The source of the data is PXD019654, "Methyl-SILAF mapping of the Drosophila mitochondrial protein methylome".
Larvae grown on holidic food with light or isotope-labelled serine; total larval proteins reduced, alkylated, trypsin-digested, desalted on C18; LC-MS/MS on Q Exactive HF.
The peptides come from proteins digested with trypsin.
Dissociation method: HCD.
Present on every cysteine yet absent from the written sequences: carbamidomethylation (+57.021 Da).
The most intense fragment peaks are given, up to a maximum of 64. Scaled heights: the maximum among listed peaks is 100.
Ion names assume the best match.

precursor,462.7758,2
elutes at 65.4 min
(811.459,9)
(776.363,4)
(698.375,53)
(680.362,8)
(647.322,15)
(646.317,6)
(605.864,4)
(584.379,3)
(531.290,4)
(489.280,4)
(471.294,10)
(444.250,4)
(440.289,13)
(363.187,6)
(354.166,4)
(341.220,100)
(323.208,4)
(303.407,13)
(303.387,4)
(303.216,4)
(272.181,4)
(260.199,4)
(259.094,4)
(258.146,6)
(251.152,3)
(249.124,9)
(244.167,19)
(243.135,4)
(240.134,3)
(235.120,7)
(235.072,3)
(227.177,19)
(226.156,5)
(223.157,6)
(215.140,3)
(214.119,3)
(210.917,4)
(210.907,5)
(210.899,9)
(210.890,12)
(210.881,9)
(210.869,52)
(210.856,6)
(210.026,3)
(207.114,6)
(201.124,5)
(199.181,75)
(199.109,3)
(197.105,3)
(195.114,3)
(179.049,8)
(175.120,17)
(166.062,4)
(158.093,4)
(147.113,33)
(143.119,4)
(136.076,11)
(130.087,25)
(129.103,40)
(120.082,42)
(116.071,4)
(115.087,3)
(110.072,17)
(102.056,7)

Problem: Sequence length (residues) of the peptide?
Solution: Peptide length = 8 residues.

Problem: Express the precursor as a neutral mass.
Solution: 923.537 Da. Working: subtract the proton mass 1.00728 from the m/z, then multiply by 2.

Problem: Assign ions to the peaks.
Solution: 147.113 -> y1, 244.167 -> y2, 341.220 -> y3, 440.289 -> y4, 698.375 -> y6, 811.459 -> y7, 227.177 -> b2, 129.103 -> y1-H2O, 130.087 -> y1-NH3, 226.156 -> y2-H2O, 323.208 -> y3-H2O, 680.362 -> y6-H2O, 199.181 -> a2, 195.114 -> internal PP, 215.140 -> internal IE-CO, 243.135 -> internal IE, 259.094 -> internal EE, 102.056 -> immonium E

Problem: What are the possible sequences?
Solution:
* LIEEVPPK, 0.99

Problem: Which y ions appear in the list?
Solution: y1, y2, y3, y4, y6 and y7.

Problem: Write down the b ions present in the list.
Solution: b2.

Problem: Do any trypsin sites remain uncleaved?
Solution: Zero missed sites.

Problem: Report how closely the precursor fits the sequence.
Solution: The deviation from the calculated m/z of 462.7737 is +4.6 ppm.